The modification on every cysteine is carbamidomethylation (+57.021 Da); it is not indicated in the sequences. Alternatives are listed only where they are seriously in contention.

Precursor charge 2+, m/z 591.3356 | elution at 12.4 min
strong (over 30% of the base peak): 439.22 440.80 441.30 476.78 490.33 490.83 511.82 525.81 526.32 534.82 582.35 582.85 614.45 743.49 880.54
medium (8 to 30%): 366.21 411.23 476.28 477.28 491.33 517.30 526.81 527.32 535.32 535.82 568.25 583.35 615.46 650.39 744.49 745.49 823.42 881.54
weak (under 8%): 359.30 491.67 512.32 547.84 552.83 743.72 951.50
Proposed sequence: SDVHEVRKVL (very strong)
Modifications: none
Share of listed intensity explained: 58%
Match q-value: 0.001
Organism: Homo sapiens
Order taken from the database: V6-R7
Annotated peaks:
y3 359.30
a4 411.23
b4 439.22
y7++ 440.80
b8++ 476.28
y8++ 490.33
b9++ 525.81
y9++ 547.84
b5 568.25
prec-H2O++ 582.35
y5 614.45
y5 isotope 615.46
y6 743.49
b7 823.42
y7 880.54
y7 isotope 881.54
b8 951.50

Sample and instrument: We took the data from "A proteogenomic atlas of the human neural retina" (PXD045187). Origin (species): Homo sapiens. Experimental condition: material: neural retina; clinical group: healthy (no visual impairment). The digesting enzyme was chymotrypsin. Instrument of acquisition: timsTOF Pro 2. Fragment masses are of low resolution, good to about 0.5 m/z.